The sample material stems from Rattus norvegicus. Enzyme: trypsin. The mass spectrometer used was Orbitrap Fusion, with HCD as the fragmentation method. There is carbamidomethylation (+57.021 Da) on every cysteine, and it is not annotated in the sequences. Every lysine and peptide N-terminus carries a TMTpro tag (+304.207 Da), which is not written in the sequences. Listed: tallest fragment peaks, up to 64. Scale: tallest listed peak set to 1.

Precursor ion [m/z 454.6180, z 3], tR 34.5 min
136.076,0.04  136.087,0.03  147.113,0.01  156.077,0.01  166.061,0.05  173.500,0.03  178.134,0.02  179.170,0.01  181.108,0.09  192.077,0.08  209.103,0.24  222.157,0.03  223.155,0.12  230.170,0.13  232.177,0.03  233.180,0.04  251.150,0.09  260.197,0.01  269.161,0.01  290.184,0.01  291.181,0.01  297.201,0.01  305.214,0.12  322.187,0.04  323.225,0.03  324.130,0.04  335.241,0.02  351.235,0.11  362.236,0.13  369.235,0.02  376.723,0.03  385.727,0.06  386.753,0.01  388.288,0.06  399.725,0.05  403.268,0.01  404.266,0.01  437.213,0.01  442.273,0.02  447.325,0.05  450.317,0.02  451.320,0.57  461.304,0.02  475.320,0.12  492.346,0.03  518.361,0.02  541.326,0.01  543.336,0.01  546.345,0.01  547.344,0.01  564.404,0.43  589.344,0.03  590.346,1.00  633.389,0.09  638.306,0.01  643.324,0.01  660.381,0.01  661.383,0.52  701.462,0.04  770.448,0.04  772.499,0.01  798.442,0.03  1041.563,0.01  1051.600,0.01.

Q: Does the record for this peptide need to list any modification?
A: No reportable modification.

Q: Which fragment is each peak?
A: y1 at 451.320; y2 at 564.404; y3 at 701.462; y3++ at 351.235; y4 at 772.499; y4++ at 386.753; b1 at 362.236; b2 at 475.320; b3 at 590.346; b4 at 661.383; b5 at 798.442; b5++ at 399.725; a2 at 447.325; a4 at 633.389; a5 at 770.448; AH-CO internal at 181.108; AH internal at 209.103; HL-CO internal at 223.155; HL internal at 251.150; AHL internal at 322.187; DAH internal at 324.130; LDAH internal at 437.213; tag ion at 305.214

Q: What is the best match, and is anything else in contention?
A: GLDAHLK, confident, 99%

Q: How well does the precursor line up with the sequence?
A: m/z calculated: 454.6181. Resulting error: -0.2 ppm.

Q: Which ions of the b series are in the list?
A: b1, b2, b3, b4 and b5.

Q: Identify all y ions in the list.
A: y1, y2, y3 and y4.